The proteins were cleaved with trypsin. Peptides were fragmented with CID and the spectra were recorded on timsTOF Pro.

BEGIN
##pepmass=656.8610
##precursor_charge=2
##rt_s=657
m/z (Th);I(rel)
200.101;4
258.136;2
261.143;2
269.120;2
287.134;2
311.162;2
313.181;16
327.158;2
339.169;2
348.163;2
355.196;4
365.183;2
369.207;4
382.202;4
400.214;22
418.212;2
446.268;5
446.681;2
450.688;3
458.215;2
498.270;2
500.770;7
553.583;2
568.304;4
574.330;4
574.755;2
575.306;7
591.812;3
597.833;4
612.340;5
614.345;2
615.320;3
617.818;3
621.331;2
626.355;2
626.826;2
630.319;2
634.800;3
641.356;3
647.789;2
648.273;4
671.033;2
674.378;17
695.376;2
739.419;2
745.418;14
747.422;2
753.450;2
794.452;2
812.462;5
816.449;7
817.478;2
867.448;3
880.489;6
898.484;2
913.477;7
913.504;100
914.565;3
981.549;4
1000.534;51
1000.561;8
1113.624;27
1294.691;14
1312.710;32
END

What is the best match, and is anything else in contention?
AQLSPAAVEIGRT
Reliability: 99%
Other candidates: none

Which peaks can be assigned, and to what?
446.268 [y4]; 575.306 [y5]; 674.378 [y6]; 745.418 [y7]; 816.449 [y8]; 913.504 [y9]; 1000.534 [y10]; 500.770 [y10++]; 1113.624 [y11]; 200.101 [b2]; 313.181 [b3]; 400.214 [b4]; 568.304 [b6]; 867.448 [b9]; 612.340 [y12-H2O++]; 382.202 [b4-H2O]; 621.331 [b7-H2O]; 1312.710 [precursor]; 369.207 [internal LSPA]

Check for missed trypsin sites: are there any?
n = 1; after R12.